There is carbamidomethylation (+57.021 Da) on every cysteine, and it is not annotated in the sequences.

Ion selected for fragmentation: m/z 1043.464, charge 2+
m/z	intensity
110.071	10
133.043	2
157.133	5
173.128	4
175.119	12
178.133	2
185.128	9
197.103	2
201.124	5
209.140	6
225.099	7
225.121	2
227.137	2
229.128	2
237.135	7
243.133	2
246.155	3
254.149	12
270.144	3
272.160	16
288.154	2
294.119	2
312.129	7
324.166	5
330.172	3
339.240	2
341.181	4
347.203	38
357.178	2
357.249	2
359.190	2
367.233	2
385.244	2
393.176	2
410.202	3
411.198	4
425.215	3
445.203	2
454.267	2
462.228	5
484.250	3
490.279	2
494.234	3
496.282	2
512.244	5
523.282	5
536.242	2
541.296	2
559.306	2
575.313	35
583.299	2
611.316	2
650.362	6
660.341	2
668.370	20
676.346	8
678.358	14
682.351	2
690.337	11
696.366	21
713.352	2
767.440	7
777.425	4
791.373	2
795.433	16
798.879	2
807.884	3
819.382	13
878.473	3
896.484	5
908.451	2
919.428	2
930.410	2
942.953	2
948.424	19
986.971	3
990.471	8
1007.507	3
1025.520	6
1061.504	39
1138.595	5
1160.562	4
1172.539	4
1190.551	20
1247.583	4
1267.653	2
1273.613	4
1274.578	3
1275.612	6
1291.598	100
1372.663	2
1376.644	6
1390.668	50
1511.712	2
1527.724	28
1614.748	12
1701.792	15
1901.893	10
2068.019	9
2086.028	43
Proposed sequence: ELGCSYTDVAAQDGEAMLR
Certainty: 0.90
Mods: only the fixed ones
Explained intensity: 13%
Backbone bonds with an ion: 11 of 18
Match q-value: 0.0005
Neutral mass: 2084.913 Da
Order taken from the database: E1-L2, G3-Y6, G14-E15, A16-L18
Explained peaks:
| m/z | ion |
|---|---|
| 133.043 | immonium C(cam) |
| 175.119 | y1 |
| 225.121 | b2-H2O |
| 243.133 | b2 |
| 272.160 | a3 |
| 490.279 | y4 |
| 676.346 | y6 |
| 791.373 | y7 |
| 919.428 | y8 |
| 990.471 | y9 |
| 1061.504 | y10 |
| 1160.562 | y11 |
| 1275.612 | y12 |
| 1376.644 | y13 |

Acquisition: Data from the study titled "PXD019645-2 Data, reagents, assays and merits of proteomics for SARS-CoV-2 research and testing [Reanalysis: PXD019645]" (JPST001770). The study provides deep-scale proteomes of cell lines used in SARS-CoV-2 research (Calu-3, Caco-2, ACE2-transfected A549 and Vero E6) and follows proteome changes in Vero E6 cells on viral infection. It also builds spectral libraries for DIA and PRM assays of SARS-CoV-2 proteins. Proteins were subjected to digestion with trypsin. Acquisition was done on Orbitrap Fusion Lumos.